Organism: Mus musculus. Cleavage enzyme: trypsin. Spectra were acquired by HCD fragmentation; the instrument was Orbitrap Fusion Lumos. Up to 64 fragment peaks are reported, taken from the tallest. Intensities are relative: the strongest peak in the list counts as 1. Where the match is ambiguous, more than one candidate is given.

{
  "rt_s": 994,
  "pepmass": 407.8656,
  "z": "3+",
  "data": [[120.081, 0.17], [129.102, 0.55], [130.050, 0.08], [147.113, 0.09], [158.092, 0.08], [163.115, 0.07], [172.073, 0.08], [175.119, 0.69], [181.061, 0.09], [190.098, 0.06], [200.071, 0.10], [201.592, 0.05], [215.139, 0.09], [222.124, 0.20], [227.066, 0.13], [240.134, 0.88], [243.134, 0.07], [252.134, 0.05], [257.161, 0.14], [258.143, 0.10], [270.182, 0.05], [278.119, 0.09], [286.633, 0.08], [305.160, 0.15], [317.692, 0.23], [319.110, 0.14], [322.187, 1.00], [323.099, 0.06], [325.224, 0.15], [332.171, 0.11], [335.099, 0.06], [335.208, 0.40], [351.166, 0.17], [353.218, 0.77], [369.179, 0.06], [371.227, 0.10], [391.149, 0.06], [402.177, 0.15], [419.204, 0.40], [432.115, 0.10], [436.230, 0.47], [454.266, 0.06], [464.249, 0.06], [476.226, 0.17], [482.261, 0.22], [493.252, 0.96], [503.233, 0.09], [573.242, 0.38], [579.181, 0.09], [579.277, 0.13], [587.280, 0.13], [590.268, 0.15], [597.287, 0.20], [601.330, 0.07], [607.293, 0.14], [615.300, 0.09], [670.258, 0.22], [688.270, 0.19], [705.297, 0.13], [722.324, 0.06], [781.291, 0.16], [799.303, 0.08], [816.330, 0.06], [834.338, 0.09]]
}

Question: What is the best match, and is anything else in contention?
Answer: EKIEDNGNFR (99%)

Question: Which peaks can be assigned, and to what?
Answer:
175.119	y1
322.187	y2
436.230	y3
493.252	y4
607.293	y5
722.324	y6
258.143	b2
371.227	b3
615.300	b5
158.092	y1-17
305.160	y2-17
419.204	y3-17
476.226	y4-17
590.268	y5-17
705.297	y6-17
834.338	y7-17
240.134	b2-18
353.218	b3-18
482.261	b4-18
597.287	b5-18
172.073	int. NG
215.139	int. IE-28
243.134	int. IE
120.081	imm. F